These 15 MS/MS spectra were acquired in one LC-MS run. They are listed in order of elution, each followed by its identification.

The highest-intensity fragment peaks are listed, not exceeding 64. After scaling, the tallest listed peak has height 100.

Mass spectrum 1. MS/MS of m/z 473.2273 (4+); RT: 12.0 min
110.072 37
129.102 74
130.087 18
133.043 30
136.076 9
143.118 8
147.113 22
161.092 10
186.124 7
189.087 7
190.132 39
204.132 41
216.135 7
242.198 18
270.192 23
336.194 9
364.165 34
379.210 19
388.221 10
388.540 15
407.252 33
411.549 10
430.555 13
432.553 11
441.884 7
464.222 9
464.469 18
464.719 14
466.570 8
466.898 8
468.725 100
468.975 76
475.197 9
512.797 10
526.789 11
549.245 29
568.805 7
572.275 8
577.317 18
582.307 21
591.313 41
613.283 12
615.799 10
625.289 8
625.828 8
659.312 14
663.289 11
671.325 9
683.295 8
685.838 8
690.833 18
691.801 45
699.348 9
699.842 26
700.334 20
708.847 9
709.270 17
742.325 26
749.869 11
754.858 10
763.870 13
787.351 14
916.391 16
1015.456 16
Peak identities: y1 (147.113), y2 (204.132), y3 (364.165), y5 (549.245), y6 (709.270), y11^2 (663.289), y12^2 (691.801), y13^2 (742.325), b2 (270.192), b3 (407.252), b9^2 (526.789), b10^2 (591.313), b11^2 (671.325), b12^2 (699.842), b12^3 (466.898), b13^2 (763.870), y1-18 (129.102), y1-17 (130.087), y2-18 (186.124), y4-17 (475.197), y12-17^2 (683.295), b7-17^2 (388.221), b10-18^2 (582.307), b12-18^2 (690.833), b13-18^2 (754.858), a2 (242.198), precursor-18^4 (468.725), precursor-17^4 (468.975), immonium H (110.072), immonium C(cam) (133.043), immonium Y (136.076)
Peptide matches:
* RIHTGARPYEC[Carbamidomethyl]GQC[Carbamidomethyl]GK: high
Precursor mass error: +0.9 ppm
Neutral mass: 1888.880 Da
Order not shown by the fragments: R1-I2, A6-Y9

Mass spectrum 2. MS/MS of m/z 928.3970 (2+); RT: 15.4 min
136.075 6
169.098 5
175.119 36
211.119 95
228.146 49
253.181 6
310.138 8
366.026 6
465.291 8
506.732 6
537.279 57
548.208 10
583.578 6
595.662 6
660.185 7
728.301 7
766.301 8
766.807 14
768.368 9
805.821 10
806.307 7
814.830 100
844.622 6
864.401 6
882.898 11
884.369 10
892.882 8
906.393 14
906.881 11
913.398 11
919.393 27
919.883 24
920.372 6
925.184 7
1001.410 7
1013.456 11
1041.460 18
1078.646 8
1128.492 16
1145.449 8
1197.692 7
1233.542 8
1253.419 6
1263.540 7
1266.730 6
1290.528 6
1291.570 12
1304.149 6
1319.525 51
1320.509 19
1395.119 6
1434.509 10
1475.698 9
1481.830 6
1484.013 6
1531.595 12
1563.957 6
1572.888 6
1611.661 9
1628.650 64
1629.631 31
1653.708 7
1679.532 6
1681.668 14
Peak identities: y1 (175.119), y5 (728.301), y8 (1001.410), y10 (1145.449), y12 (1319.525), y14 (1531.595), y14^2 (766.301), y15 (1628.650), y15^2 (814.830), y16^2 (892.882), b2 (228.146), b5 (537.279), b8 (768.368), b11 (1041.460), b12 (1128.492), b13 (1291.570), b16 (1681.668), y4-17 (548.208), y15-18^2 (805.821), y15-17^2 (806.307), y16-17^2 (884.369), b2-17 (211.119), precursor-18^2 (919.393), precursor-17^2 (919.883), internal PPD (310.138), immonium Y (136.075), y14^2+i (766.807)
Peptide matches:
* ARPPDSSGSGESYC[Carbamidomethyl]TER: high
Precursor mass error: -0.4 ppm
Neutral mass: 1854.779 Da
Order not shown by the fragments: P4-D5, G10-E11, C14-E16

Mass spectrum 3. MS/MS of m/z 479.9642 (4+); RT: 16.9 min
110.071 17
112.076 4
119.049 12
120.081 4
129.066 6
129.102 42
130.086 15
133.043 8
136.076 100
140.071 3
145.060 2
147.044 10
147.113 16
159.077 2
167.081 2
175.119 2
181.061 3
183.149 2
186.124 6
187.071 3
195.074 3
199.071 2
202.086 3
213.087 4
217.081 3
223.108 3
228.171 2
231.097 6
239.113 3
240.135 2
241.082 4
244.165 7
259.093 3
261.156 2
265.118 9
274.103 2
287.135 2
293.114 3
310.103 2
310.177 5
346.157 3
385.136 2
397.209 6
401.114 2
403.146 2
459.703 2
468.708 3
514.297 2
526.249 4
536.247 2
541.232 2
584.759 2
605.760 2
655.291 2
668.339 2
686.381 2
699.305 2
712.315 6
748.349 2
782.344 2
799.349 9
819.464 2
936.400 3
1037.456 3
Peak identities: y1 (147.113), y2 (310.177), y3 (397.209), y4 (526.249), y5 (655.291), y6 (712.315), y7 (799.349), y8 (936.400), y8^2 (468.708), y9 (1037.456), y12^2 (668.339), y13^2 (748.349), b2 (293.114), y1-18 (129.102), y1-17 (130.086), y8-18^2 (459.703), a2 (265.118), internal SG (145.060), internal GE-28 (159.077), internal GK (186.124), internal GE (187.071), internal ES-18 (199.071), internal ES (217.081), internal EE-28 (231.097), internal TH (239.113), internal EE-18 (241.082), internal EE (259.093), internal SGE (274.103), internal C[Carbamidomethyl]GK (346.157), internal SGEE (403.146), immonium H (110.071), immonium C(cam) (133.043), immonium Y (136.076)
Peptide matches:
* YEEC[Carbamidomethyl]GKITHSGEESYK: high
Precursor mass error: +1.0 ppm
Neutral mass: 1915.828 Da
Order not shown by the fragments: Y1-E2, G5-I7

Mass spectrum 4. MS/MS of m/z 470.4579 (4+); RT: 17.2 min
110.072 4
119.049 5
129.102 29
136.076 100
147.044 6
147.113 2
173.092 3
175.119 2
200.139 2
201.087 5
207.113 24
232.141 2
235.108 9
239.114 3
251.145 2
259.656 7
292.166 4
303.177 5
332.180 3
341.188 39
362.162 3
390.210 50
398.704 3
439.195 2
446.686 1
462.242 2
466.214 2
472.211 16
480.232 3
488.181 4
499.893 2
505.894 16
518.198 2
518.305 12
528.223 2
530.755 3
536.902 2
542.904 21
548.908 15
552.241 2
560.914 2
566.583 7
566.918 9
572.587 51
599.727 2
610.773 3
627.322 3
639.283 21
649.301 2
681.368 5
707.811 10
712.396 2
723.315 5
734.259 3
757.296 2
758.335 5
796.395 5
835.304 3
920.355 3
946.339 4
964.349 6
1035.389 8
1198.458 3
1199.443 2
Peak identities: y1 (175.119), y2 (232.141), y3 (303.177), y4 (390.210), y5 (518.305), y5^2 (259.656), y6 (681.368), y6^2 (341.188), y7 (796.395), y7^2 (398.704), y8^2 (480.232), y9^2 (530.755), y10^2 (610.773), y11^2 (639.283), y12^2 (707.811), y12^3 (472.211), y13^2 (758.335), y13^3 (505.894), y14^3 (548.908), y15^3 (572.587), b2 (235.108), b8 (920.355), b10 (1198.458), b10^2 (599.727), y5-17^2 (251.145), y6-18^2 (332.180), a2 (207.113), internal AE-28 (173.092), internal AE (201.087), internal TH (239.114), internal YK (292.166), internal AETH (439.195), immonium H (110.072), immonium Y (136.076)
Peptide matches:
* YAETHGC[Carbamidomethyl]TYDYKSAGR: high
Precursor mass error: +1.2 ppm
Neutral mass: 1877.802 Da
Order not shown by the fragments: none

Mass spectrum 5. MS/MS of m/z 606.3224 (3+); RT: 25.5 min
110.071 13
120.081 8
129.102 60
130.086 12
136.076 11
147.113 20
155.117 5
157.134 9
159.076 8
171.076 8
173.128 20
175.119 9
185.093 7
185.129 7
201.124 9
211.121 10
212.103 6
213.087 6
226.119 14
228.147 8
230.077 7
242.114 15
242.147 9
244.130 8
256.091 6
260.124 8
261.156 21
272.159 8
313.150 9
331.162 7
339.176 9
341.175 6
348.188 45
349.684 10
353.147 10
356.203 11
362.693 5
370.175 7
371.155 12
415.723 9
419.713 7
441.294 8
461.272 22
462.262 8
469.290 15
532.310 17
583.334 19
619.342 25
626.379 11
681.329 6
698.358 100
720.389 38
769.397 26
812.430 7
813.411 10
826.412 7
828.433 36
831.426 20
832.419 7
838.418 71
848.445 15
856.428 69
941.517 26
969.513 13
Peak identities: y1 (147.113), y2 (261.156), y3 (348.188), y4 (461.272), y5 (532.310), y6 (619.342), y7 (720.389), y8 (848.445), b2 (228.147), b3 (356.203), b4 (469.290), b5 (583.334), b6 (698.358), b6^2 (349.684), b7 (769.397), b8 (856.428), b9 (969.513), y1-18 (129.102), y1-17 (130.086), y2-17 (244.130), y3-17 (331.162), y8-17 (831.426), y8-18^2 (415.723), b2-17 (211.121), b3-17 (339.176), b6-17 (681.329), b8-18 (838.418), b8-18^2 (419.713), a4 (441.294), a8 (828.433), a9 (941.517), internal AL-28 (157.134), internal AS (159.076), internal SI-28 (173.128), internal AL (185.129), internal SI (201.124), internal ND (230.077), internal TSA-18 (242.114), internal TSA (260.124), internal ASI (272.159)
Peptide matches:
* ARQLNDASIQTSALSNK: high
Precursor mass error: +0.8 ppm
Neutral mass: 1815.945 Da
Order not shown by the fragments: A1-R2

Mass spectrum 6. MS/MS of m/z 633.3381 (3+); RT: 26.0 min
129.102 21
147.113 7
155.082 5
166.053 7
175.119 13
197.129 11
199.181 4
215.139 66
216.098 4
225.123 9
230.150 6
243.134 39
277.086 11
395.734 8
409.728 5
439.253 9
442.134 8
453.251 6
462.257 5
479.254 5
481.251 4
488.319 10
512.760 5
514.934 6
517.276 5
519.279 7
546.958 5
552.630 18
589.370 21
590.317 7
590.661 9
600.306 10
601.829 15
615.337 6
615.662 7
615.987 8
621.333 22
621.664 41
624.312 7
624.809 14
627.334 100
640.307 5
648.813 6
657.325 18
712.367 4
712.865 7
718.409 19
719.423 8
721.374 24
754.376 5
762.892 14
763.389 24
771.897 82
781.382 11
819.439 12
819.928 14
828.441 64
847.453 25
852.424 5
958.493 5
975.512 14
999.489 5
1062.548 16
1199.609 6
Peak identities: y1 (175.119), y4 (488.319), y5 (589.370), y6 (718.409), y7 (847.453), y8 (975.512), y9 (1062.548), y10 (1199.609), y10^2 (600.306), y11^2 (657.325), y12^2 (721.374), y13^2 (771.897), y13^3 (514.934), y14^2 (828.441), y14^3 (552.630), b2 (243.134), y8-17 (958.493), y8-18^2 (479.254), y11-17^2 (648.813), y12-18^2 (712.367), y12-17^2 (712.865), y13-18^2 (762.892), y13-17^2 (763.389), y14-17^2 (819.928), b2-18 (225.123), b4-18 (439.253), b7-17 (819.439), b7-18^2 (409.728), b8-18^2 (453.251), b9-18^2 (517.276), a2 (215.139), precursor-18^3 (627.334), internal SQ (216.098), internal TK (230.150), internal TKNH (481.251)
Peptide matches:
* ELITKNHSQEETSILR: high
Precursor mass error: +1.0 ppm
Neutral mass: 1896.992 Da
Order not shown by the fragments: E1-L2, S13-L15

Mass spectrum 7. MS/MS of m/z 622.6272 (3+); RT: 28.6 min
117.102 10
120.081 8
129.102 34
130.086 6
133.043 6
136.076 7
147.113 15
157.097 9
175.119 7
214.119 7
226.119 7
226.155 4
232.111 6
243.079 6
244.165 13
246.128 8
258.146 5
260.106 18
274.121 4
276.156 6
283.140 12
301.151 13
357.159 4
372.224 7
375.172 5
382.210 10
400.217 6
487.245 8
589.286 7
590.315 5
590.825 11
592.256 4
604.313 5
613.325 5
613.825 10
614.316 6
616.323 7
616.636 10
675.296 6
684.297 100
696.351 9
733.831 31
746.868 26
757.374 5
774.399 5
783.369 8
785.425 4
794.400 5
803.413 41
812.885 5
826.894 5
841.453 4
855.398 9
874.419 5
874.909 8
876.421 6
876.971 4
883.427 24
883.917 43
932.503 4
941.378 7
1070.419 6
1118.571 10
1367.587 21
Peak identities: y1 (147.113), y7 (941.378), y8 (1070.419), y9^2 (592.256), y11 (1367.587), y11^2 (684.297), y12^2 (733.831), y13^2 (783.369), y15^2 (855.398), b2 (157.097), b3 (214.119), b4 (301.151), b5 (400.217), y1-17 (130.086), y11-18^2 (675.296), y16-18^2 (874.909), b4-18 (283.140), b5-18 (382.210), a2 (129.102), a5 (372.224), immonium C(cam) (133.043)
Peptide matches:
* VGGSVVPSLEGC[Carbamidomethyl]C[Carbamidomethyl]RTC[Carbamidomethyl]K: high
Precursor mass error: +0.2 ppm
Neutral mass: 1864.860 Da
Order not shown by the fragments: V1-G2, P7-S8, G11-C16

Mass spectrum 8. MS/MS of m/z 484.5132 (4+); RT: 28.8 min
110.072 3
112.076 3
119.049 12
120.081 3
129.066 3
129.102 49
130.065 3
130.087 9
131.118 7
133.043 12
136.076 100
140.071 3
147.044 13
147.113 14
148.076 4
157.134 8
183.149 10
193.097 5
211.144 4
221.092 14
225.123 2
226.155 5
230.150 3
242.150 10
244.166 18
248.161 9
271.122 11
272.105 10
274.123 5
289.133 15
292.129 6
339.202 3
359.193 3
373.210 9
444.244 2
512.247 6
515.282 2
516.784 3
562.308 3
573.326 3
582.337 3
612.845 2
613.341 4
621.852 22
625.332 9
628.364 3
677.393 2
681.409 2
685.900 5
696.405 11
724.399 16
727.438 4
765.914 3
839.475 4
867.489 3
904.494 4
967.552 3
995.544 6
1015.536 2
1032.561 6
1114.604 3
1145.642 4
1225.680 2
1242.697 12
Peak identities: y1 (147.113), y2 (248.161), y7 (904.494), y8 (1032.561), y8^2 (516.784), y9 (1145.642), y9^2 (573.326), y10 (1242.697), y10^2 (621.852), y11^2 (685.900), y12^2 (765.914), b2 (221.092), b3 (292.129), y1-18 (129.102), y1-17 (130.087), y2-18 (230.150), y3-17 (359.193), y7-17^2 (444.244), y8-17 (1015.536), y10-17 (1225.680), y10-18^2 (612.845), y10-17^2 (613.341), a2 (193.097), internal GA (129.066), internal PL-28 (183.149), internal PL (211.144), internal KP (226.155), internal LQ (242.150), internal IC[Carbamidomethyl] (274.123), internal C[Carbamidomethyl]K (289.133), internal PLQ (339.202), internal PLQSR (582.337), internal PLQSRV (681.409), immonium C(cam) (133.043), immonium Y (136.076)
Peptide matches:
* YGAIC[Carbamidomethyl]KPLQSRVWQTK: high
Precursor mass error: +2.1 ppm
Neutral mass: 1934.024 Da
Order not shown by the fragments: Y1-G2, S10-Q14

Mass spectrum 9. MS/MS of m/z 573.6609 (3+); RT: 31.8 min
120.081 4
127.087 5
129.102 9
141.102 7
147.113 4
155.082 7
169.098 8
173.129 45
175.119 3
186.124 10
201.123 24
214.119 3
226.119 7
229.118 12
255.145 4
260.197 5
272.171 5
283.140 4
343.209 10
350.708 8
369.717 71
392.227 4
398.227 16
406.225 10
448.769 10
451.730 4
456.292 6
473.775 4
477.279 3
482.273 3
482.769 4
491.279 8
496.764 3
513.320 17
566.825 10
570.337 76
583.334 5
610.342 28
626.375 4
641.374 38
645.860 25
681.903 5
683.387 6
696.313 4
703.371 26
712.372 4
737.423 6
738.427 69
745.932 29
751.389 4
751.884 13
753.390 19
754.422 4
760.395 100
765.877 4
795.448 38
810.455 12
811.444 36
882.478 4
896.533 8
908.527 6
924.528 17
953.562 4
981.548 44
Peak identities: y1 (175.119), y2 (272.171), y3 (343.209), y4 (456.292), y5 (513.320), y6 (570.337), y7 (641.374), y8 (738.427), y8^2 (369.717), y9 (795.448), y9^2 (398.227), y10 (908.527), y14^2 (681.903), y15^2 (745.932), y16^2 (810.455), b2 (229.118), b6 (683.387), b7 (811.444), b7^2 (406.225), b8 (924.528), b9 (981.548), b9^2 (491.279), y2-17 (255.145), y15-17^2 (737.423), b9-18^2 (482.273), b9-17^2 (482.769), a2 (201.123), a8 (896.533), internal GP-28 (127.087), internal PA-28 (141.102), internal GP (155.082), internal PA (169.098), internal GPA (226.119), internal GPAG (283.140)
Peptide matches:
* VEQRLGQLGPAGGLAPR: high
Precursor mass error: +1.2 ppm
Neutral mass: 1717.961 Da
Order not shown by the fragments: R4-G6

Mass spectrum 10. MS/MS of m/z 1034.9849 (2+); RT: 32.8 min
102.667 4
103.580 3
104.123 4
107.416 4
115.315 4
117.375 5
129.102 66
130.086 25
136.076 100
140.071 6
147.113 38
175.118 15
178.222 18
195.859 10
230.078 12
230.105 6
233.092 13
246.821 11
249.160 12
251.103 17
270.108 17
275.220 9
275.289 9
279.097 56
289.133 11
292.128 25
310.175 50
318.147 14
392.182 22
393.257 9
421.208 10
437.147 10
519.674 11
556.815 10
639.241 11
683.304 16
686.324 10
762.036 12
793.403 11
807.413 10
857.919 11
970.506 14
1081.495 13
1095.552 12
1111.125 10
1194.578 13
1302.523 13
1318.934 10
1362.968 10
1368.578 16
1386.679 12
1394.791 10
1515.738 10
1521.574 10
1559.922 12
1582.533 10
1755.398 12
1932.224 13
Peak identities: y1 (147.113), y2 (310.175), y9 (1095.552), y11 (1386.679), b2 (279.097), b3 (392.182), b5 (683.304), y1-18 (129.102), y1-17 (130.086), y3-18 (421.208), a2 (251.103), immonium Y (136.076)
Peptide matches:
* YDIYQYQLRNDSAEYK: fairly high
Precursor mass error: +0.7 ppm
Neutral mass: 2067.955 Da
Order not shown by the fragments: Y1-D2, Y4-Q5, Y6-Q7, L8-E14

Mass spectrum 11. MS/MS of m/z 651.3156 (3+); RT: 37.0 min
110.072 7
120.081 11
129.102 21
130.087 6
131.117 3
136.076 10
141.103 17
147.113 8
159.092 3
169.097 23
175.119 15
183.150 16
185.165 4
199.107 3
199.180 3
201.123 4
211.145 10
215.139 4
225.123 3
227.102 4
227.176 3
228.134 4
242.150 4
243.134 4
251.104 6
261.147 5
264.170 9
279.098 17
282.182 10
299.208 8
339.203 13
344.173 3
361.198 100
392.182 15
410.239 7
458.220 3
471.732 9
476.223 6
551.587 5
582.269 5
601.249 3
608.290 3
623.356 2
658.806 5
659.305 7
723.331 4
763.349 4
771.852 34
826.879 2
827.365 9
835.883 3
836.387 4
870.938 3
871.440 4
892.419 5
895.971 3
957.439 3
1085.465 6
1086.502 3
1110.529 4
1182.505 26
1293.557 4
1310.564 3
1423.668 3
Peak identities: y1 (175.119), y2 (361.198), y3 (476.223), y6^2 (471.732), y10^2 (658.806), y11^2 (723.331), y12^2 (771.852), y13^2 (835.883), y14^2 (892.419), b2 (169.097), b3 (282.182), b4 (410.239), y2-17 (344.173), y3-18 (458.220), y13-18^2 (826.879), y13-17^2 (827.365), b3-18 (264.170), a2 (141.103), internal PL-28 (183.150), internal PE-28 (199.107), internal PL (211.145), internal PE (227.102), internal LQ (242.150), internal PLQ (339.203), internal DFYR (582.269), internal PETSAD (601.249), immonium F (120.081), immonium Y (136.076), immonium W (159.092), y10^2+i (659.305), y13^2+i (836.387)
Peptide matches:
* APLQPETSADFYRDWR: high
Precursor mass error: +1.3 ppm
Neutral mass: 1950.925 Da
Order not shown by the fragments: A1-P2, T7-D10, F11-R13

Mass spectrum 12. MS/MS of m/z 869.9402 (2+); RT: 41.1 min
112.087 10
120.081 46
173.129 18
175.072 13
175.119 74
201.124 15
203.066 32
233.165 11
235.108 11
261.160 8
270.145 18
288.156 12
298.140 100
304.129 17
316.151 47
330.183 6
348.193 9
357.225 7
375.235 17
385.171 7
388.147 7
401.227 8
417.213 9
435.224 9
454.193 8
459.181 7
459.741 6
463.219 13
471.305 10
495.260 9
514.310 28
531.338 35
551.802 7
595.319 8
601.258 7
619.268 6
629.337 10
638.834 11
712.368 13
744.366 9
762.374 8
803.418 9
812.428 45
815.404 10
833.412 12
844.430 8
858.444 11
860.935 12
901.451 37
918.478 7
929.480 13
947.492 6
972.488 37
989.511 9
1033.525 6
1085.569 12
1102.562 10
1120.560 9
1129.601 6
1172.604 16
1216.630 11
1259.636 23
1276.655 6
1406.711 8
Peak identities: y1 (175.119), y4 (531.338), y8 (918.478), y8^2 (459.741), y9 (989.511), y9^2 (495.260), y10^2 (551.802), y11^2 (595.319), y12 (1276.655), y12^2 (638.834), y13^2 (712.368), y15^2 (812.428), b2 (203.066), b3 (316.151), b4 (463.219), y3-17 (401.227), y4-17 (514.310), y5-17 (629.337), y7-17 (844.430), y8-17 (901.451), y9-17 (972.488), y10-17 (1085.569), y11-17 (1172.604), y12-17 (1259.636), y13-17 (1406.711), y15-18^2 (803.418), b3-18 (298.140), b6-18 (619.268), a2 (175.072), a3 (288.156), a4 (435.224), precursor-18^2 (860.935), internal SL-28 (173.129), internal SL (201.124), internal LF-28 (233.165), internal FS (235.108), internal LF (261.160), internal SLF-18 (330.183), internal SLF (348.193), internal LSR (357.225), internal GSQD (388.147), immonium R-17 (112.087), immonium F (120.081)
Peptide matches:
* DSLFSSLAGSQDLSRR: high
Precursor mass error: +0.7 ppm
Neutral mass: 1737.866 Da
Order not shown by the fragments: G9-D12, L13-R15

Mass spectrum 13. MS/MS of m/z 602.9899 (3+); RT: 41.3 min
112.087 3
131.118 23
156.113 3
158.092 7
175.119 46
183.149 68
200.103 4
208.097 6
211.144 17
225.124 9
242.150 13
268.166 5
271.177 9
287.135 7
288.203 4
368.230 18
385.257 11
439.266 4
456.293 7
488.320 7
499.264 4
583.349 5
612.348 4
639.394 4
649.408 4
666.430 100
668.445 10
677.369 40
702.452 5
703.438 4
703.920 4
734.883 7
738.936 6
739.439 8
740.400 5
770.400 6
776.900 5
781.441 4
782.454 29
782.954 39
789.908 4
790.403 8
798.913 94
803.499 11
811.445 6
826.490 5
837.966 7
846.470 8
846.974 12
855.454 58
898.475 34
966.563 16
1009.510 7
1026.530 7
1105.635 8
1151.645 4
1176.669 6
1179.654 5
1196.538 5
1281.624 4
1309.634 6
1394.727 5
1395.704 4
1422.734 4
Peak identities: y1 (175.119), y2 (288.203), y4 (488.320), y6 (702.452), y7 (803.499), y8 (966.563), y11^2 (677.369), y12^2 (734.883), y13^2 (770.400), y14^2 (798.913), y15^2 (855.454), b2 (211.144), b3 (268.166), y1-17 (158.092), y2-17 (271.177), y9-17 (1105.635), y10-17 (1176.669), y14-18^2 (789.908), y14-17^2 (790.403), a2 (183.149), internal LGA (242.150), immonium R-17 (112.087)
Peptide matches:
* PLGADC[Carbamidomethyl]ARYTTLSLLR: high
Precursor mass error: +1.1 ppm
Neutral mass: 1805.948 Da
Order not shown by the fragments: C6-R8, T11-L12, S13-L14

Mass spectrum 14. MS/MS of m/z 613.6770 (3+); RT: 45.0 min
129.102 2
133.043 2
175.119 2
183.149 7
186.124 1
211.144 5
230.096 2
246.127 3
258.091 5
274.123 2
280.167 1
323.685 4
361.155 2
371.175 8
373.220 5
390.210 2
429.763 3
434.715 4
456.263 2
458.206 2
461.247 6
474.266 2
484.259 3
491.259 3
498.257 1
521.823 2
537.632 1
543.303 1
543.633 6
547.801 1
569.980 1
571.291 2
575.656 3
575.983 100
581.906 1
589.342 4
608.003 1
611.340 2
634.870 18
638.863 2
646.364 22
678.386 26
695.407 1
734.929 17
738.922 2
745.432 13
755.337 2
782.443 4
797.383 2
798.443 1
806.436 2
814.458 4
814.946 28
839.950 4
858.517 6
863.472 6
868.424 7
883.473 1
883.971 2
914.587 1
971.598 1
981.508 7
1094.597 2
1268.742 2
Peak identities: y1 (175.119), y3 (390.210), y4 (461.247), y5 (589.342), y6 (646.364), y6^2 (323.685), y7 (745.432), y7^2 (373.220), y8 (858.517), y8^2 (429.763), y9 (971.598), y10^2 (521.823), y12 (1268.742), y12^2 (634.870), y13^2 (678.386), y14^2 (734.929), y15^2 (814.946), y15^3 (543.633), y16^2 (863.472), y16^3 (575.983), b2 (211.144), b3 (371.175), b4 (484.259), b5 (571.291), b7 (797.383), b8 (868.424), b9 (981.508), b10 (1094.597), y15-17^2 (806.436), a2 (183.149), a4 (456.263), precursor-17^3 (608.003), internal GK (186.124), internal PC[Carbamidomethyl]-28 (230.096), internal C[Carbamidomethyl]L-28 (246.127), internal PC[Carbamidomethyl] (258.091), internal C[Carbamidomethyl]L (274.123), internal C[Carbamidomethyl]LS (361.155), internal PC[Carbamidomethyl]LS (458.206), immonium C(cam) (133.043)
Peptide matches:
* LPC[Carbamidomethyl]LSPEALLVGKASQR: high
Precursor mass error: +0.4 ppm
Neutral mass: 1838.009 Da
Order not shown by the fragments: P6-E7, S15-Q16

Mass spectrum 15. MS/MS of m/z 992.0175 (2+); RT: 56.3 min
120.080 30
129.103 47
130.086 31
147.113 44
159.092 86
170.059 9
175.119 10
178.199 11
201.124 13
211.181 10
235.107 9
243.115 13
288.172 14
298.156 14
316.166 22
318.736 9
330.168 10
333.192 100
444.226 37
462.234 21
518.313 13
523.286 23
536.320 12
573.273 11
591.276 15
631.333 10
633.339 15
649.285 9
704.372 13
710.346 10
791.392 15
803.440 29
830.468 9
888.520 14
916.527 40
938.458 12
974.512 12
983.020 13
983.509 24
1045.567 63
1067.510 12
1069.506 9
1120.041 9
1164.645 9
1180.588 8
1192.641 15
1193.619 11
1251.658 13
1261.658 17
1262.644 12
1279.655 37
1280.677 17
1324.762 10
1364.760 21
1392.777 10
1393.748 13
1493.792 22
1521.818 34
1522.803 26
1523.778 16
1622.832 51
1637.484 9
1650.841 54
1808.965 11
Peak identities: y1 (147.113), y2 (333.192), y3 (462.234), y4 (591.276), y5 (704.372), y6 (791.392), y7 (938.458), y8 (1067.510), y9 (1180.588), b4 (518.313), b5 (633.339), b7 (803.440), b8 (916.527), b9 (1045.567), b9^2 (523.286), b10 (1192.641), b11 (1279.655), b12 (1392.777), b13 (1521.818), b14 (1650.841), y1-18 (129.103), y1-17 (130.086), y2-17 (316.166), y3-18 (444.226), y4-18 (573.273), b11-18 (1261.658), b11-17 (1262.644), b11-18^2 (631.333), a10 (1164.645), a12 (1364.760), a13 (1493.792), precursor-18^2 (983.020), precursor-17^2 (983.509), internal SL (201.124), internal FS (235.107), internal SLE (330.168), immonium F (120.080), immonium W (159.092)
Peptide matches:
* LTFRDVAIEFSLEEWK: high
Precursor mass error: +2.8 ppm
Neutral mass: 1982.020 Da
Order not shown by the fragments: L1-R4, V6-A7

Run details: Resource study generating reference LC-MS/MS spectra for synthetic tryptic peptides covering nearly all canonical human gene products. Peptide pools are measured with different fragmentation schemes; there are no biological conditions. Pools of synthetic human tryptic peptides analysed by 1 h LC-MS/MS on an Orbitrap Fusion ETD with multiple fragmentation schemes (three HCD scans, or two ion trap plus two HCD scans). For these spectra the fragmentation method was HCD. These are synthetic peptides, not a digest.